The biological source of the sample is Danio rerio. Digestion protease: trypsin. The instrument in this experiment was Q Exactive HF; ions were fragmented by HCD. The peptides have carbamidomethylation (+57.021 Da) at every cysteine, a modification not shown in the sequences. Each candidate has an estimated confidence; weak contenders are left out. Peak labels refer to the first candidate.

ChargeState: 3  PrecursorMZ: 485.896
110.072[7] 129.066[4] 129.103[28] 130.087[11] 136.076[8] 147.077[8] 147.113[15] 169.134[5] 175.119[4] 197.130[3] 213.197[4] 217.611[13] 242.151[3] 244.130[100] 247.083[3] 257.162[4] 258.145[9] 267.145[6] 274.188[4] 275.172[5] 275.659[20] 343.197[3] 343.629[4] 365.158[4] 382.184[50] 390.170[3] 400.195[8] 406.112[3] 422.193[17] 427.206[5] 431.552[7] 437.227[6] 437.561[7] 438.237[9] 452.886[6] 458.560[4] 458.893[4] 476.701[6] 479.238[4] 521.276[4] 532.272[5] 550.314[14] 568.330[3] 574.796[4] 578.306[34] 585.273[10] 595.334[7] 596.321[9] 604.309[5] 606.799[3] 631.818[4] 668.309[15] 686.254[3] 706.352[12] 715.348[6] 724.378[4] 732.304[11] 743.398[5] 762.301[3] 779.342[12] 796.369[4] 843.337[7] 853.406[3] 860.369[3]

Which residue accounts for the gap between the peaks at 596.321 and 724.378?
That is a gap of 128.057, so it matches glutamine (Q) (residue mass 128.059).

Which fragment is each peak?
147.113 (y1), 275.172 (y2), 438.237 (y3), 585.273 (y4), 732.304 (y5), 860.369 (y6), 606.799 (y9(2+)), 400.195 (b3), 596.321 (b5), 724.378 (b6), 129.103 (y1-H2O), 130.087 (y1-NH3), 257.162 (y2-H2O), 258.145 (y2-NH3), 521.276 (y4-CH4SO), 668.309 (y5-CH4SO), 796.369 (y6-CH4SO), 843.337 (y6-NH3), 574.796 (y9-CH4SO(2+)), 382.184 (b3-H2O), 479.238 (b4-H2O), 578.306 (b5-H2O), 853.406 (b7-H2O), 427.206 (b7-H2O(2+)), 136.076 (Y immonium)

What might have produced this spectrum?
{"ENRPVQM[Oxidation]M[Oxidation]YQK": "99%"}